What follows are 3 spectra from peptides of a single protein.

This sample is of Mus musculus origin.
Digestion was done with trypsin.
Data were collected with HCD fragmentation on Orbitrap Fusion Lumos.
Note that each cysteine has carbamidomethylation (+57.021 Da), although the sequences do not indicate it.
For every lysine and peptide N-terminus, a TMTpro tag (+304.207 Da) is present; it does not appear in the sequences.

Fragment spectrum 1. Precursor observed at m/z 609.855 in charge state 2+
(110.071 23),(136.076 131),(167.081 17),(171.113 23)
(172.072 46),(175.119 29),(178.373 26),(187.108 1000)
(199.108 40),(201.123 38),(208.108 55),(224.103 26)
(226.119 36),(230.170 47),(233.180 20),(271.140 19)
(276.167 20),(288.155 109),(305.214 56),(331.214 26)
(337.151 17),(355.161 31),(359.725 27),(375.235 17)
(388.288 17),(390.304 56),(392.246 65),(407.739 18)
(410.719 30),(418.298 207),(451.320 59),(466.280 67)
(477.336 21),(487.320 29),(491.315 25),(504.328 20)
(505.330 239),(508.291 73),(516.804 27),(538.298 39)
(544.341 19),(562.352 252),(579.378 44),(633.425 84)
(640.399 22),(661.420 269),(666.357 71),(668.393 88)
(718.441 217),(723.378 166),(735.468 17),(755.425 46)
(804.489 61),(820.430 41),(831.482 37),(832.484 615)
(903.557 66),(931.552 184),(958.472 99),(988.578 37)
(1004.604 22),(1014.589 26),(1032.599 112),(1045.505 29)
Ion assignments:
mz,ion
187.108,y2 +PA
288.155,y3 +T
418.298,b1 +I
505.330,b2 +S
562.352,b3 +G
661.420,b4 +V
718.441,b5 +G
832.484,b6 +N
931.552,b7 +V
1032.599,b8 +T
487.320,b2-H2O
544.341,b3-H2O
1014.589,b8-H2O
390.304,a1
477.336,a2
633.425,a4
804.489,a6
903.557,a7
1004.604,a8
171.113,TP-CO internal
172.072,GN internal
199.108,TP internal
201.123,VT internal
271.140,VGN internal
305.214,cleaved tag
Possible peptides:
- ISGVGNVTPA [0.99]

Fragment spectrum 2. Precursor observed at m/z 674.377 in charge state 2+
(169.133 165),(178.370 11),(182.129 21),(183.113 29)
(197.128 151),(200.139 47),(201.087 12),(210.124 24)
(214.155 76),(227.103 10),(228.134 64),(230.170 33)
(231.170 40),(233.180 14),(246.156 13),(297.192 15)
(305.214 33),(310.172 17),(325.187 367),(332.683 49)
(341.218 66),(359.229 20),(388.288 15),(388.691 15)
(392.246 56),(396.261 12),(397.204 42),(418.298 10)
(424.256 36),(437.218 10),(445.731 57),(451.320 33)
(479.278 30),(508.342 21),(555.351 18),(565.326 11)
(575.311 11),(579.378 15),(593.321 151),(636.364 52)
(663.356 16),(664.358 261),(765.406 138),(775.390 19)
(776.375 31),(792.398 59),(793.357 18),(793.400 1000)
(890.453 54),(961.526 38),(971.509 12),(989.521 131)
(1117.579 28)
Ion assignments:
mz,ion
231.170,y2 +VL
359.229,y3 +Q
555.351,y5 +PV
392.246,b1 +S
479.278,b2 +S
593.321,b3 +N
664.358,b4 +A
793.400,b5 +E
890.453,b6 +P
989.521,b7 +V
1117.579,b8 +Q
341.218,y3-H2O
575.311,b3-H2O
775.390,b5-H2O
776.375,b5-NH3
971.509,b7-H2O
565.326,a3
636.364,a4
765.406,a5
961.526,a7
169.133,PV-CO internal
197.128,PV internal
200.139,VQ-CO internal
201.087,AE internal
227.103,EP internal
228.134,VQ internal
325.187,PVQ internal
424.256,PVQV internal
305.214,cleaved tag
Possible peptides:
- SSNAEPVQVL [0.99]

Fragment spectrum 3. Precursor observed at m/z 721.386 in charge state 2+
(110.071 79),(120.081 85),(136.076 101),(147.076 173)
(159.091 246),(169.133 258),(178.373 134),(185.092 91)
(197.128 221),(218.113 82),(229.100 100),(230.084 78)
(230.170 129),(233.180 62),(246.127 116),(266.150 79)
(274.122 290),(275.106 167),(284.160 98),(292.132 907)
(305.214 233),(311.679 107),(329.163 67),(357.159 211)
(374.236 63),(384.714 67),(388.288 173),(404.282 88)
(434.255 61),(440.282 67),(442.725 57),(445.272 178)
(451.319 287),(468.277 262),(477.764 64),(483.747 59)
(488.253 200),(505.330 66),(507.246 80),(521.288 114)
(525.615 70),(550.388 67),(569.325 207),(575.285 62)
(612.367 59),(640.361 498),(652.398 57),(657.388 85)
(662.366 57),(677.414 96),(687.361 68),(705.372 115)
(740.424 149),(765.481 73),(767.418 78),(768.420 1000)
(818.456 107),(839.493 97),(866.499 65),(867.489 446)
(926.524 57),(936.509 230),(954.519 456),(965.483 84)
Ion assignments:
mz,ion
292.132,y2 +CL
488.253,y4 +PV
575.285,y5 +S
468.277,b1 +Y
569.325,b2 +T
640.361,b3 +A
768.420,b4 +Q
867.489,b5 +V
954.519,b6 +S
274.122,y2-H2O
936.509,b6-H2O
440.282,a1
612.367,a3
740.424,a4
839.493,a5
926.524,a6
169.133,PV-CO internal
185.092,SP internal
197.128,PV internal
266.150,VSP-H2O internal
284.160,VSP internal
357.159,PVC internal
136.076,imm(Y)
305.214,cleaved tag
Possible peptides:
- YTAQVSPVCL [0.99]

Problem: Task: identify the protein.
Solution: Chymopasin (Ctrl, Q9ER05).

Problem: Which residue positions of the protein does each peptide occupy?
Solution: SSNAEPVQVL (93-102), YTAQVSPVCL (133-142), ISGVGNVTPA (163-172).

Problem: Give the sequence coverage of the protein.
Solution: 30/264 residues (11%).